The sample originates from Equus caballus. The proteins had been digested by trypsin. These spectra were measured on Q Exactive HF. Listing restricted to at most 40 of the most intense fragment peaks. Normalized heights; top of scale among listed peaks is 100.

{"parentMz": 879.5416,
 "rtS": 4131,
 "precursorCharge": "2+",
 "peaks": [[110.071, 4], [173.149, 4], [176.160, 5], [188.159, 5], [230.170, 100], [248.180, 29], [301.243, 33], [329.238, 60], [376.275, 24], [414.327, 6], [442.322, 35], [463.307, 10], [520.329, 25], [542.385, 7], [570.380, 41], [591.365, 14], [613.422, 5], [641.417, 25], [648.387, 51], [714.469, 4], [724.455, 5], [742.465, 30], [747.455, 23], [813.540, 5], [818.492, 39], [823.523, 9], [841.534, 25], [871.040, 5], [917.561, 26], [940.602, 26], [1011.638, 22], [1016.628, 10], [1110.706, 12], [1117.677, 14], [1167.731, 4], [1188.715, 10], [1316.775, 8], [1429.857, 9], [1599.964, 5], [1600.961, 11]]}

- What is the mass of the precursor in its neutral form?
  Neutral mass = 2 × (m/z − 1.00728) = 1757.069 Da.

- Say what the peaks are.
  376.275 (y(1) +K(tmt)), 463.307 (y(2) +S), 520.329 (y(3) +G), 591.365 (y(4) +A), 648.387 (y(5) +G), 747.455 (y(6) +V), 818.492 (y(7) +A), 917.561 (y(8) +V), 1016.628 (y(9) +V), 1117.677 (y(10) +T), 1188.715 (y(11) +A), 1316.775 (y(12) +Q), 1429.857 (y(13) +L), 329.238 (b(1) +(tmt)-V), 442.322 (b(2) +L), 570.380 (b(3) +Q), 641.417 (b(4) +A), 742.465 (b(5) +T), 841.534 (b(6) +V), 940.602 (b(7) +V), 1011.638 (b(8) +A), 1110.706 (b(9) +V), 1167.731 (b(10) +G), 724.455 (b(5)-H2O), 823.523 (b(6)-H2O), 301.243 (a(1)), 414.327 (a(2)), 542.385 (a(3)), 613.422 (a(4)), 714.469 (a(5)), 813.540 (a(6)), 871.040 (prec-NH3(2+)), 230.170 (cleaved tag)

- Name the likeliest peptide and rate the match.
  (tmt)-VLQATVVAVGAGSK(tmt)
How sure: 0.99

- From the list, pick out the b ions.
  b1, b2, b3, b4, b5, b6, b7, b8, b9 and b10.

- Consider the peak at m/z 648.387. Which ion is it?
  m/z 648.387 is due to y(5), that is, the last 5 residues (GAGSK), charge 1+.

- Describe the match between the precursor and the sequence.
  Theory gives m/z 879.5481; the error is then -7.4 ppm.

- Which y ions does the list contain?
  y1, y2, y3, y4, y5, y6, y7, y8, y9, y10, y11, y12 and y13.